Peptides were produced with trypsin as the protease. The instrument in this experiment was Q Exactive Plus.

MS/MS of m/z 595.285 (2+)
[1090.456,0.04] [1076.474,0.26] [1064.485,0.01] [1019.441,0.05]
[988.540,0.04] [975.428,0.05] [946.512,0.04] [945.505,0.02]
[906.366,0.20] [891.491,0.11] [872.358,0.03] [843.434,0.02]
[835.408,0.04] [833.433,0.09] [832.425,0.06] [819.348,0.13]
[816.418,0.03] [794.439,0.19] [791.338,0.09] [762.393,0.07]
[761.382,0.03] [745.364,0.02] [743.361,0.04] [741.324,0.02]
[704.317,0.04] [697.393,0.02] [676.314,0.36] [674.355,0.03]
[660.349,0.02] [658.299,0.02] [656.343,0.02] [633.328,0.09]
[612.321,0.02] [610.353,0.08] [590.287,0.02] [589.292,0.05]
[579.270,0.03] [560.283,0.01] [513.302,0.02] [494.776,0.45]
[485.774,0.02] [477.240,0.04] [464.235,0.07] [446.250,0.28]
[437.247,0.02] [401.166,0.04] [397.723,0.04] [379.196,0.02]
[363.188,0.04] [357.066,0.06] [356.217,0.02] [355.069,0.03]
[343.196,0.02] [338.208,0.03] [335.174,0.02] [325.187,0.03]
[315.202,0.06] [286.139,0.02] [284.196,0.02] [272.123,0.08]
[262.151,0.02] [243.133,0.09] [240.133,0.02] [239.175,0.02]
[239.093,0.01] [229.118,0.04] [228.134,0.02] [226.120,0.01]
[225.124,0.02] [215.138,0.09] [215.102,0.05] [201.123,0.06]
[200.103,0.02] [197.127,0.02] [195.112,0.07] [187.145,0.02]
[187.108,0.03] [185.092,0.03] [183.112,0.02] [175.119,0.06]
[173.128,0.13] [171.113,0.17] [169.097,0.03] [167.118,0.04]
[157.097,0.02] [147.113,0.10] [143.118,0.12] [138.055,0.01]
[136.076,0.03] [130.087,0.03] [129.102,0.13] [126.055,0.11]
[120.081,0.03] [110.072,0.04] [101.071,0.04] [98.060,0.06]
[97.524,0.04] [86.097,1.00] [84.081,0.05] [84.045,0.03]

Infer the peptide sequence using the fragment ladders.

The 2+ precursor ion, m/z 595.285, has neutral mass 1188.555 Da.

Start at 19.018 (water plus a proton) and follow the y series from the C-terminus:
y1 147.113: +128.095 = K
y3 363.188: +216.075 = possibly C + L/I, or D + T, or E + S
y4 464.235: +101.047 = T
y6 676.314: +212.079 = possibly D + P
y7 791.338: +115.024 = D
y8 906.366: +115.028 = D
y10 1076.474: +170.108 = possibly A + V, or G + L/I
Interval from the last y ion to the full peptide (MH+): 113.09 = L/I

In the b series, reading runs from the N-terminus and begins at a proton (1.007):
b2 171.113: +170.106 = possibly A + V, or G + L/I
b3 284.196: +113.083 = L/I

The complement of y 1076.474 lies 57.02 from b 171.113: G

Putting the steps together: LGLDD[gap 212.079]T[gap 216.075]K. This is not a full sequence. Leu and Ile weigh the same, so both are written L.

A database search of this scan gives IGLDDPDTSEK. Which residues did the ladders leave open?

212.079: PD, 212.080 by calculation
216.075: SE, 216.075 by calculation
The peptide's calculated mass is 1188.551 Da.

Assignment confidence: 99%
Interpreted peaks:
147.113: y_1 +K
363.188: y_3 +SE
464.235: y_4 +T
676.314: y_6 +PD
791.338: y_7 +D
906.366: y_8 +D
1076.474: y_10 +GL
171.113: b_2 +IG
284.196: b_3 +L
129.102: y_1-H2O
130.087: y_1-NH3
658.299: y_6-H2O
143.118: a_2
286.139: GLD internal
401.166: GLDD internal
84.045: E-H2O immonium
84.081: K-NH3 immonium
86.097: L/I immonium